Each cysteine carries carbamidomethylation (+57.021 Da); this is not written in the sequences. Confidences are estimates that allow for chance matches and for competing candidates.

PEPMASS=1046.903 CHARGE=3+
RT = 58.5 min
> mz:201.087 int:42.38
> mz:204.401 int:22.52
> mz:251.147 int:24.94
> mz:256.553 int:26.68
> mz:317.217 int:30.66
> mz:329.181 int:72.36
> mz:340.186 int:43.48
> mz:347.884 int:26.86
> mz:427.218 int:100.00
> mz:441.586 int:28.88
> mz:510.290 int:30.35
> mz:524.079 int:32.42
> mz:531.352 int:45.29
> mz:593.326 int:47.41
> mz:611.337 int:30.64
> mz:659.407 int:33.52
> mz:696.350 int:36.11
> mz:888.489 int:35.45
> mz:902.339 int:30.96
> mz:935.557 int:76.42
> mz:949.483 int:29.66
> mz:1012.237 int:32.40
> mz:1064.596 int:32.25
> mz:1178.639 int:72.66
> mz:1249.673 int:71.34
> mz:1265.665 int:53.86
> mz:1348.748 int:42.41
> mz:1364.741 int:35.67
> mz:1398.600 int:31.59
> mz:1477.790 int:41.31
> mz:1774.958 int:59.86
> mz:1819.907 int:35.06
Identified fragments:
- 427.218: internal PSIE
- 935.557: y8
- 1178.639: y10
- 1249.673: y11
- 1774.958: y16
- 1265.665: b14
- 531.352: y5
- 340.186: internal PIE
- 1348.748: y12
- 201.087: b2
- 1477.790: y13
- 696.350: b7
- 1364.741: b15
- 659.407: y6
- 1064.596: y9
- 317.217: y3
- 611.337: internal PIEGLT
- 510.290: internal PIEGL
Plausible peptides:
1) AEGVPIEGLTIGAGVPSIEVANEYIQTLGLK (fairly high, 90%)
Backbone bonds with an ion: 13 of 30
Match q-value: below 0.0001
From protein: Fatty acid synthase subunit beta (CTHT_0037750, G0S867)
Species: Chaetomium thermophilum
Order not fixed by the main ion series: A1-E2, G3-E7, G8-G14, P16-I18, Y24-I25, T27-L28, G29-K31

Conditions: The sample material stems from Thermochaetoides thermophila. Sample conditions: material: purified mitochondrial complex I. Protease used: trypsin. Acquired on Orbitrap Fusion Lumos with HCD.